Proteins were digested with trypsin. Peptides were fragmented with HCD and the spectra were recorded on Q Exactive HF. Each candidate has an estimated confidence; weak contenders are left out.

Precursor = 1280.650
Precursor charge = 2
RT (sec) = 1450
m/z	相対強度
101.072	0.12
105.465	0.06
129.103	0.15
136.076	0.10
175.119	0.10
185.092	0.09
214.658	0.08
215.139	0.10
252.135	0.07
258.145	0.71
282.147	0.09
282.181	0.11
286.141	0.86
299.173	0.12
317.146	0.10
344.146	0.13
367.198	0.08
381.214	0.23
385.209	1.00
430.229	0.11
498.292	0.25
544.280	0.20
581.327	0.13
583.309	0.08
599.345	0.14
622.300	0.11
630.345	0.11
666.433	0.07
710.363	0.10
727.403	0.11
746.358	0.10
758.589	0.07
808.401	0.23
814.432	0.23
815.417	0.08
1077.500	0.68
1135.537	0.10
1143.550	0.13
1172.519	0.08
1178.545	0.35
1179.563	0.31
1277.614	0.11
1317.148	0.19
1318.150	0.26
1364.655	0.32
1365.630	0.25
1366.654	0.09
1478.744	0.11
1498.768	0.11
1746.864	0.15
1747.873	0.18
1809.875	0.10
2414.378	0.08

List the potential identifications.
GDIVLTQSPATLSVTPGDSVSLSC(+57.02)R
Reliability: near certain, 99%

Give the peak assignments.
175.119: y1 | 622.300: y5 | 808.401: y7 | 1077.500: y10 | 1178.545: y11 | 1277.614: y12 | 1364.655: y13 | 1746.864: y17 | 286.141: b3 | 385.209: b4 | 498.292: b5 | 599.345: b6 | 727.403: b7 | 814.432: b8 | 367.198: b4-H2O | 581.327: b6-H2O | 258.145: a3 | 185.092: int. SP | 215.139: int. LT | 317.146: int. TQS | 430.229: int. LTQS | 101.072: immonium Q | 1747.873: y17 isotope

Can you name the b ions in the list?
b3, b4, b5, b6, b7 and b8.